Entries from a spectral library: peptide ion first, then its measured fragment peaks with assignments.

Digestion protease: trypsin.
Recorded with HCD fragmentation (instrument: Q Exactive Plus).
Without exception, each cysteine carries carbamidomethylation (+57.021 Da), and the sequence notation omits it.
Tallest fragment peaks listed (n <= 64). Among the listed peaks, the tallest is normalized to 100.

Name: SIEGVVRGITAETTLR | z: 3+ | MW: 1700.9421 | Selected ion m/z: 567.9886
MZ|int [%]|label
120.081|8|
128.107|5|
129.066|1|
129.102|7|
130.086|2|
136.075|5|
143.118|2|
145.096|1|int TA-CO
147.112|4|
157.133|1|
158.092|2|y1-NH3
159.076|1|int EG-CO
173.092|2|int TA
173.128|100|a2
175.118|9|y1
183.112|1|b2-H2O
185.164|1|
187.071|2|int EG
187.143|3|int IT-CO
199.180|1|
201.087|1|int AE
201.123|22|b2
215.138|3|int IT
229.118|2|
239.149|1|
240.133|1|
243.132|1|int IE
271.175|2|y2-NH3
286.139|2|int EGV
288.201|1|y2
330.163|1|b3
389.251|1|y3
490.297|8|y4
541.306|2|
559.320|2|y10++
601.329|1|y5-H2O
608.852|7|y11++
619.339|5|y5
658.386|3|y12++
664.887|1|
665.389|2|
678.388|1|y13-NH3++
683.427|1|
686.896|43|y13++
690.376|5|y6
711.420|1|
720.404|1|
720.896|1|
729.406|3|
735.424|2|
742.410|12|y14-H2O++
751.417|100|y14++
754.911|1|
791.422|8|y7
794.451|2|
798.442|1|b8
853.489|1|
883.509|3|
961.526|7|y9
1012.541|4|
1100.601|2|y10-NH3
1199.666|1|y11-NH3
1214.639|1|
1327.723|1|
$$$$
Estimated confidence: firm, 99%